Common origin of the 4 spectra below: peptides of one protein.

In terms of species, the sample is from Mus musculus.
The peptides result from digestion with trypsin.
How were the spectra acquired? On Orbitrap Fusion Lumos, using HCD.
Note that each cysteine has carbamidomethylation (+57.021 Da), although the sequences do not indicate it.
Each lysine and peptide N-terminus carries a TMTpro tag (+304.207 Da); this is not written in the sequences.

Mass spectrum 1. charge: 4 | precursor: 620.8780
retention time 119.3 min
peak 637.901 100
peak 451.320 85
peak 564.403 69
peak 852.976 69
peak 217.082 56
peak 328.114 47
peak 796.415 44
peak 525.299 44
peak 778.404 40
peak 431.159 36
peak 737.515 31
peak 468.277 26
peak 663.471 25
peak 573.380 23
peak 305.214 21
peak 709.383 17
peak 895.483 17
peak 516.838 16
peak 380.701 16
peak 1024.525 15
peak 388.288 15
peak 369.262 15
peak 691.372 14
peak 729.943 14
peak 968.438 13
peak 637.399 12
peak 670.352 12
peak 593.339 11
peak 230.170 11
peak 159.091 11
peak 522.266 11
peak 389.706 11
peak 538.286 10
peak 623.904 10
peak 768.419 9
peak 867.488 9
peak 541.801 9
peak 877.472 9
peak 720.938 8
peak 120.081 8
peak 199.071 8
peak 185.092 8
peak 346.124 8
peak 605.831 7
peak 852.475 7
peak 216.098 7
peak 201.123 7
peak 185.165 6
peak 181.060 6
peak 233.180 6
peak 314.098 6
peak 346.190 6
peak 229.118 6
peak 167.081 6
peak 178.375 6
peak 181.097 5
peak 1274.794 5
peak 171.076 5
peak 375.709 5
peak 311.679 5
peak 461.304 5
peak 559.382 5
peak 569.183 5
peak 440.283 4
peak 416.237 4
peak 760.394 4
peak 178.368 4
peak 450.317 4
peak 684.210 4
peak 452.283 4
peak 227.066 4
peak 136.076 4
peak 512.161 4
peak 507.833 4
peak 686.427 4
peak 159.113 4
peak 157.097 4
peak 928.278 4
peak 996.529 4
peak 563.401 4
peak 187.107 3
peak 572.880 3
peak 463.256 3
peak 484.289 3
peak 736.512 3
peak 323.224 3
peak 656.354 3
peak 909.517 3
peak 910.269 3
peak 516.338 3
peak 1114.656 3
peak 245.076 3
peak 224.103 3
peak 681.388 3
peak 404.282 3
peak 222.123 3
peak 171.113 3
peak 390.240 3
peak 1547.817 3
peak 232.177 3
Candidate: KPPTLEPSMDIVLK
Match probability: 99%
Labelled peaks: 637.901 is b6^2, 451.320 is y1, 564.403 is y2, 852.976 is b10^2, 431.159 is internal PSMD, 737.515 is b1, 663.471 is y3, 573.380 is b5^2, 305.214 is intact tag, 516.838 is b4^2, 369.262 is b1^2, 729.943 is b8^2, 538.286 is internal PPTLE, 720.938 is b8-H2O^2, 1274.794 is b6, 507.833 is b4-H2O^2, 686.427 is b7^2, 909.517 is b11^2

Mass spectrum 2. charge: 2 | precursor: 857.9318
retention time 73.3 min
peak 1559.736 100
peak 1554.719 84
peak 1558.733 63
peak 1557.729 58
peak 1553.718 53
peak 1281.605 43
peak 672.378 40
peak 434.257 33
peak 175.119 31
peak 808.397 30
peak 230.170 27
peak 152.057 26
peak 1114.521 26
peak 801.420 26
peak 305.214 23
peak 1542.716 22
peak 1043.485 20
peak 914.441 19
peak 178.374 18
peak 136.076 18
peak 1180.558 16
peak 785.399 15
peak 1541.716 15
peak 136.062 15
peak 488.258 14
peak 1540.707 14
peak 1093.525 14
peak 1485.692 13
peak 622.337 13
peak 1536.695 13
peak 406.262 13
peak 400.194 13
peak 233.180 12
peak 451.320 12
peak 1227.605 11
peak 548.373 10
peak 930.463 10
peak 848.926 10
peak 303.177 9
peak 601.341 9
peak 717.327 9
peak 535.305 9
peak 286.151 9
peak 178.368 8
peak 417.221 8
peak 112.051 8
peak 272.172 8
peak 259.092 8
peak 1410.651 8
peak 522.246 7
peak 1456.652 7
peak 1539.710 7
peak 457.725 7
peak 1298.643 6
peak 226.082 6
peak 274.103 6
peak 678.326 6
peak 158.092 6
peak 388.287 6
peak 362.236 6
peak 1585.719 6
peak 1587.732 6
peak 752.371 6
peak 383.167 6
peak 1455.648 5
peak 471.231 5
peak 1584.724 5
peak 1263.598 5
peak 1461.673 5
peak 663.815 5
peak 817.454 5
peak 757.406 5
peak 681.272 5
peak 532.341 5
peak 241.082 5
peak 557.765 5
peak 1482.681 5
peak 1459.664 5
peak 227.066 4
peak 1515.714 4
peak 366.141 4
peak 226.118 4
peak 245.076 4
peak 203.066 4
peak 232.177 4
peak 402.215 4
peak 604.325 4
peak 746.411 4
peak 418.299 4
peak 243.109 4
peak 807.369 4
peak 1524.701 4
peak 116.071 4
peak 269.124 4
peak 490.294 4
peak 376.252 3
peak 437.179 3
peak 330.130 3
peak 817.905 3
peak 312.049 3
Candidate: ETSYEEALANQR
Match probability: 99%
Labelled peaks: 1281.605 is y11, 672.378 is y6, 434.257 is b1, 175.119 is y1, 1114.521 is b7, 801.420 is y7, 305.214 is intact tag, 1043.485 is b6, 914.441 is b5, 136.076 is imm(Y), 1180.558 is y10, 785.399 is b4, 488.258 is y4, 1093.525 is y9, 622.337 is b3, 406.262 is a1, 400.194 is y3-NH3, 1227.605 is b8, 930.463 is y8, 848.926 is prec-H2O^2, 303.177 is y2, 601.341 is y5, 535.305 is b2, 286.151 is y2-NH3, 417.221 is y3, 1298.643 is b9, 158.092 is y1-NH3, 471.231 is y4-NH3, 1263.598 is y11-H2O, 757.406 is a4, 604.325 is b3-H2O, 330.130 is internal EEA

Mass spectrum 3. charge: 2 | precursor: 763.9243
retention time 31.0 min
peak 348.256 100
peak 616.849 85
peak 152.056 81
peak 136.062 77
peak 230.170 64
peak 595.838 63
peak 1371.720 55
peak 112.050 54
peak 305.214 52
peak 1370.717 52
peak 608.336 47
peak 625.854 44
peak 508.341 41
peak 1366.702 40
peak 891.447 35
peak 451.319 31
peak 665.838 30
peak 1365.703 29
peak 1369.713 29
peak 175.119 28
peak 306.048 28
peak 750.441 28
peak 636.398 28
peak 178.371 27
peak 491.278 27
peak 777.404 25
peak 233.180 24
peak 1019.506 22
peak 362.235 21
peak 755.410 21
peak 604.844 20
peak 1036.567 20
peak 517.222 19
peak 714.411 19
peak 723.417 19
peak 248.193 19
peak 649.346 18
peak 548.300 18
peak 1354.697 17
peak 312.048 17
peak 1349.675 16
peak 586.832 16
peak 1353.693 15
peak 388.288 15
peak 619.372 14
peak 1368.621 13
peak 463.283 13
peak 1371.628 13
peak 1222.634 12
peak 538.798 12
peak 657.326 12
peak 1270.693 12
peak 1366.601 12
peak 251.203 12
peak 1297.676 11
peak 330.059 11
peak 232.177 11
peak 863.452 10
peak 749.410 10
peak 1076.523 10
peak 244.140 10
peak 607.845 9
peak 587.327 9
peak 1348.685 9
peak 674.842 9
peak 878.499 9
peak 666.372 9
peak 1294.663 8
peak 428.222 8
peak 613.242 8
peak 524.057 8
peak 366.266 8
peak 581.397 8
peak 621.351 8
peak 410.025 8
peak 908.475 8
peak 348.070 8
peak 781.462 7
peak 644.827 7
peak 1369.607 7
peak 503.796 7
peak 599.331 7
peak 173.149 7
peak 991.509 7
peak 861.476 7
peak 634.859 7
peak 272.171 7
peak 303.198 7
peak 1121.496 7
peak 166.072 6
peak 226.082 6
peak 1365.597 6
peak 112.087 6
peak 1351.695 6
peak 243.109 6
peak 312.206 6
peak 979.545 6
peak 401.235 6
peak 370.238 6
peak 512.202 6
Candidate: GEGTQNQGK
Match probability: 99%
Labelled peaks: 305.214 is intact tag, 508.341 is y2, 891.447 is b6, 451.319 is y1, 750.441 is y4, 636.398 is y3, 491.278 is b2, 777.404 is b5, 1019.506 is b7, 362.235 is b1, 755.410 is prec-NH3^2, 1036.567 is y7, 649.346 is b4, 548.300 is b3, 619.372 is y3-NH3, 463.283 is a2, 863.452 is a6, 749.410 is a5, 1076.523 is b8, 878.499 is y5, 621.351 is a4, 991.509 is a7, 861.476 is y5-NH3, 979.545 is y6

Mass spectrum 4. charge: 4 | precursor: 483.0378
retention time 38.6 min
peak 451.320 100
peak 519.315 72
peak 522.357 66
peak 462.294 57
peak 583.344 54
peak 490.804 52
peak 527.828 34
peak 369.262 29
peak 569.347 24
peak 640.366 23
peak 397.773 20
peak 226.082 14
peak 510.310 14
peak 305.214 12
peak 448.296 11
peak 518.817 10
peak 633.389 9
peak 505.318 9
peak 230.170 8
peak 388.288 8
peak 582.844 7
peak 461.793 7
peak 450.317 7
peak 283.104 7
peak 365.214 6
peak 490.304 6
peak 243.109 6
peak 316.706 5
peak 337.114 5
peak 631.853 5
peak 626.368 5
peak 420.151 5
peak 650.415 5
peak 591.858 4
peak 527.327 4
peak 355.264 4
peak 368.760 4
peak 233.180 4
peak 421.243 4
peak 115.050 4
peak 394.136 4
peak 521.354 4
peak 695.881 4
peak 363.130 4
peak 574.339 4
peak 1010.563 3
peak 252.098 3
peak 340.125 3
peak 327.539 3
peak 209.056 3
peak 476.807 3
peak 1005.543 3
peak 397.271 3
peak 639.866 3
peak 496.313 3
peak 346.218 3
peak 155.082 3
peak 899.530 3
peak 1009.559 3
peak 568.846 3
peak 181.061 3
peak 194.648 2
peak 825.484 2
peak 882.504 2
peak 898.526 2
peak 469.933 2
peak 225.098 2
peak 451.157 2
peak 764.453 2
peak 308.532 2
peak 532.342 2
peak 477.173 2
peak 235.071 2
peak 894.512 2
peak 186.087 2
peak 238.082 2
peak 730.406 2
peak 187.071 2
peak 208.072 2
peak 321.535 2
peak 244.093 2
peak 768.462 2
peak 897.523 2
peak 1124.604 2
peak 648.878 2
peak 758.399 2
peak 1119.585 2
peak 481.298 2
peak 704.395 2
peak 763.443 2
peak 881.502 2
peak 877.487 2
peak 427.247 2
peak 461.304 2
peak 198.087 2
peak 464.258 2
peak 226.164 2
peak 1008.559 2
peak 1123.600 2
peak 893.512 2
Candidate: KGEGGQNQAK
Match probability: 99%
Labelled peaks: 451.320 is y1, 519.315 is b5^2, 522.357 is y2, 462.294 is b3^2, 583.344 is b6^2, 490.804 is b4^2, 369.262 is b1^2, 640.366 is b7^2, 397.773 is b2^2, 226.082 is internal GEG-H2O, 510.310 is b5-H2O^2, 305.214 is intact tag, 633.389 is y3-NH3, 243.109 is internal QN, 631.853 is b7-NH3^2, 650.415 is y3, 115.050 is internal GG, 695.881 is b8-NH3^2, 574.339 is b6-H2O^2, 764.453 is y4, 186.087 is internal GQ, 187.071 is internal GE, 244.093 is internal GEG, 704.395 is b8^2, 226.164 is y1^2

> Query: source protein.
Ribosome-binding protein 1 (Rrbp1, Q99PL5).